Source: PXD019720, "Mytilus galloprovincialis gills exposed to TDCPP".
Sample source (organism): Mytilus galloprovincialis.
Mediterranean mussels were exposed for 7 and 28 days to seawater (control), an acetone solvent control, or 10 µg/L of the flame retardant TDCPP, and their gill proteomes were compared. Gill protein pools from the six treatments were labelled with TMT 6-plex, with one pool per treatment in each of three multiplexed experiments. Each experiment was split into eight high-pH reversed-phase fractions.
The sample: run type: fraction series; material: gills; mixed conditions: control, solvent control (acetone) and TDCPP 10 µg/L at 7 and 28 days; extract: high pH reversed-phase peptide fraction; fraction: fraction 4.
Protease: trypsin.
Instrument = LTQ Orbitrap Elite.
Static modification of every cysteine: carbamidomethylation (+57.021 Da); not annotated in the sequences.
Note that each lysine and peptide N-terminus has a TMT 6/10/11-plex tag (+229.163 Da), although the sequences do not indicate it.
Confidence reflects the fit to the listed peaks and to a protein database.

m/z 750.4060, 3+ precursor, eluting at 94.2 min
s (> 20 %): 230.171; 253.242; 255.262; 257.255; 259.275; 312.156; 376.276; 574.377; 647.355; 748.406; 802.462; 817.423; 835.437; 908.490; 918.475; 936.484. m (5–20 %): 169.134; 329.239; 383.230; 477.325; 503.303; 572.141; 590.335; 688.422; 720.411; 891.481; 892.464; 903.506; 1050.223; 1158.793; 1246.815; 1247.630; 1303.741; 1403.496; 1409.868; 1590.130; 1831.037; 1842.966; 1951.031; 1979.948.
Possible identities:
1. VSSSGTSTPVDVTNNPTK - 0.99
Modifications: only the fixed ones
Precursor error: +0.4 ppm
Share of listed intensity explained: 69%
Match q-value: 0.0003
Observed mass: 2248.196 Da
Explained peaks: 574.377 y3, 936.484 b8, 312.156 int. PVD, 918.475 b8-H2O, 835.437 b7, 817.423 b7-H2O, 230.171 whole tag, 908.490 a8, 748.406 b6, 376.276 y1, 802.462 y5, 647.355 b5, 1247.630 b11, 477.325 y2, 688.422 y4, 329.239 b1, 903.506 y6, 720.411 a6, 590.335 b4, 503.303 b3